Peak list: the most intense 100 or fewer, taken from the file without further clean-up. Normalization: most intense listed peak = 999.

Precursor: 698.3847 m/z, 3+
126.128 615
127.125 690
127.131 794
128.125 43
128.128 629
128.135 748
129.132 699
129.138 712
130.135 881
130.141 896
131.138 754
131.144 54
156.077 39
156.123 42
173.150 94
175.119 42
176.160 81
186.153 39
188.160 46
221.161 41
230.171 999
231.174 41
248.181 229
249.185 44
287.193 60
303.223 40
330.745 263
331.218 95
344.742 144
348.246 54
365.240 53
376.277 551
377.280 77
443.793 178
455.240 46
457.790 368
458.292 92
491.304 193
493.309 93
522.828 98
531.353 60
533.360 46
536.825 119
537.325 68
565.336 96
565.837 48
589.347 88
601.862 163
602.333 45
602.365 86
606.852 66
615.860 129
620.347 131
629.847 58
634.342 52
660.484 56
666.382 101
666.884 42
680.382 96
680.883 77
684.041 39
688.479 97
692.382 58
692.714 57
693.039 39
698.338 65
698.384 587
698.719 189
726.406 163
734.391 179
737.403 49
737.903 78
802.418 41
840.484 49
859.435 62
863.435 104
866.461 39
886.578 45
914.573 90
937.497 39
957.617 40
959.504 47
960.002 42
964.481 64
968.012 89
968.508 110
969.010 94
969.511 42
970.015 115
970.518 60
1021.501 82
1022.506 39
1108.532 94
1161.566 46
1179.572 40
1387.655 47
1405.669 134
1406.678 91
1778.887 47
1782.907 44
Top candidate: (+229.16)-TK(+229.16)PEASGTENEDK(+229.16)
Assignment confidence: 0.99
Could also be: -
Chemical formula: C80[13C]12H152N19[15N]3O32 | Error: +3.2 ppm | Explained intensity: 80% | Protein match: Guanylate cyclase soluble subunit alpha-2 (Gucy1a2, F8VQK3) | Residues: 388-400 | Organism: Mus musculus
Peak labels:
* 126.128 = tag reporter
* 127.125 = tag reporter
* 127.131 = tag reporter
* 128.125 = tag reporter
* 128.128 = tag reporter
* 128.135 = tag reporter
* 129.132 = tag reporter
* 129.138 = tag reporter
* 130.135 = tag reporter
* 130.141 = tag reporter
* 131.138 = tag reporter
* 131.144 = tag reporter
* 230.171 = tag ion
* 231.174 = tag ion iso1
* 303.223 = a1+
* 331.218 = b1+
* 344.742 = b2++
* 376.277 = y1+
* 377.280 = y1+ iso1
* 457.790 = b4++
* 458.292 = b4++ iso1
* 491.304 = y2+
* 493.309 = b5++
* 536.825 = b6++
* 537.325 = b6++ iso1
* 565.336 = b7++
* 565.837 = b7++ iso1
* 602.333 = y3-H2O+
* 606.852 = b8-H2O++
* 615.860 = b8++
* 620.347 = y3+
* 660.484 = a2+
* 680.382 = b9++
* 680.883 = b9++ iso1
* 688.479 = b2+
* 692.382 = prec-H2O+++
* 692.714 = prec-H2O+++ iso1
* 698.384 = prec+++
* 698.719 = prec+++ iso1
* 734.391 = y4+
* 737.403 = b10++
* 737.903 = b10++ iso1
* 859.435 = b12++
* 863.435 = y5+
* 886.578 = a4+
* 914.573 = b4+
* 964.481 = y6+
* 1021.501 = y7+
* 1022.506 = y7+ iso1
* 1108.532 = y8+
* 1161.566 = y9-H2O+
* 1179.572 = y9+
* 1387.655 = y11-H2O+
* 1405.669 = y11+
* 1406.678 = y11+ iso1

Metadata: Species of origin: Mus musculus. The sample: material: spinal cord, Triton X-100 insoluble fraction; extract: 0.5% Triton X-100 insoluble fraction. Digest: trypsin. Data were collected on Orbitrap Fusion Lumos.